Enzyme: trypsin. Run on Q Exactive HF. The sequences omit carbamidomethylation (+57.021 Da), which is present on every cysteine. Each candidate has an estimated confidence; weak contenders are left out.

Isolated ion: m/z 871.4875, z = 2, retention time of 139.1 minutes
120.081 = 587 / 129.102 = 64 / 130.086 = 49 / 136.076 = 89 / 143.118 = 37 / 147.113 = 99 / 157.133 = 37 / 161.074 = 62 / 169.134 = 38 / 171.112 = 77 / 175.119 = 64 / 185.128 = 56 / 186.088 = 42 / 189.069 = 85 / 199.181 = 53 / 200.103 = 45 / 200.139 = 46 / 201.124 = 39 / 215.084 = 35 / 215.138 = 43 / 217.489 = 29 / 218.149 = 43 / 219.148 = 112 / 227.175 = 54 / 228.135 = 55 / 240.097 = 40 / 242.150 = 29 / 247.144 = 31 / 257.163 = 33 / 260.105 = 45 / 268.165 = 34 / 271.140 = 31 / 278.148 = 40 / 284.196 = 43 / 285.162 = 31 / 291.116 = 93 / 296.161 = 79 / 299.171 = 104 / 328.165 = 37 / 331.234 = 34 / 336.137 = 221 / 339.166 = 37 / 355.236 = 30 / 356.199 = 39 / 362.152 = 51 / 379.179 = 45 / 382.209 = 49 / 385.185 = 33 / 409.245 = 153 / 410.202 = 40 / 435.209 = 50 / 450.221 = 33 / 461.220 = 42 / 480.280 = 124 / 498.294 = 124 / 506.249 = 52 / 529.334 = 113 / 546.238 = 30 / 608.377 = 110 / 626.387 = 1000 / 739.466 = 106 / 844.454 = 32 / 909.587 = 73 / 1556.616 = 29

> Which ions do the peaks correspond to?
147.113 = y_1; 218.149 = y_2; 331.234 = y_3; 529.334 = y_5; 626.387 = y_6; 739.466 = y_7; 189.069 = b_2; 336.137 = b_3; 435.209 = b_4; 129.102 = y_1-H2O; 130.086 = y_1-NH3; 200.139 = y_2-H2O; 201.124 = y_2-NH3; 608.377 = y_6-H2O; 161.074 = a_2; 143.118 = int VA-CO; 157.133 = int LA-CO; 171.112 = int VA; 185.128 = int LA; 186.088 = int QG; 199.181 = int IL-CO; 200.103 = int AQ; 215.138 = int TL; 219.148 = int FV-CO; 227.175 = int IL; 242.150 = int VAA; 247.144 = int FV; 271.140 = int AAQ; 278.148 = int PPT-H2O; 284.196 = int GIL; 296.161 = int PPT; 299.171 = int QGI; 385.185 = int AQQG; 409.245 = int LPPT; 480.280 = int PPTLA; 120.081 = imm F

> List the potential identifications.
  GMFVAAQQGILPPTLAK | high

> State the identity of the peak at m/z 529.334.
What appears at m/z 529.334 is y_5, namely the last 5 residues (PTLAK), charge 1+.

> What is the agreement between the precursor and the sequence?
The expected m/z is 871.4871, making the error +0.5 ppm.

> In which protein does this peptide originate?
Glutamate/gamma-aminobutyrate antiporter (gadC, B4EWN6, Proteus mirabilis), residues 315 to 331.